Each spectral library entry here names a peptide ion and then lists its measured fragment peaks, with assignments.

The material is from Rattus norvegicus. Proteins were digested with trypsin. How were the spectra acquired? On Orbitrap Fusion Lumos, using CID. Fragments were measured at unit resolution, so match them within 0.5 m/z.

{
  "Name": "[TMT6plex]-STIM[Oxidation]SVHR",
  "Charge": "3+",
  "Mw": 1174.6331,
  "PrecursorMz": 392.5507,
  "peak_mz": [371.3,386.6,531.3,498.2,323.2,339.5,312.2,418.2,359.3,365.3,482.3,645.3,411.1,532.3,361.8,380.7,383.4,501.4,499.2,374.9,291.2,376.5,149.0,230.2,314.3,374.2,280.2,323.9,510.4,252.2,491.2,175.1,249.7,409.8,482.9,509.5,150.0,370.6,294.2,240.8,307.8,581.3,487.2,340.3,471.1,678.3,423.6,400.3,313.1,530.4,747.3,379.8,330.5,419.2,646.3,765.3,627.2,513.2,378.2,279.1,321.8,351.3,468.4,266.3],
  "h": [999,663,576,522,332,313,260,228,215,191,186,171,101,99,98,97,95,94,94,91,74,73,73,72,71,66,66,63,63,62,61,56,51,50,49,47,44,41,39,38,37,37,37,36,36,34,34,33,32,31,31,30,30,29,28,28,27,26,26,25,24,24,24,24],
  "ion": ["","p-H2O³⁺","b_3","y_4","y_5²⁺","b_4²⁺","y_2","b_2","","","","y_5","y_3","b_3 M+1","","","b_5²⁺","b_7²⁺","y_4 M+1","","","","","","","","","","","","","y_1","y_4²⁺","","","","","","","","","","","","","b_4","","","","","b_5-H2O","","","b_2 M+1","y_5 M+1","b_5","","b_3-H2O","","","","","",""]
}
Estimated confidence: 99%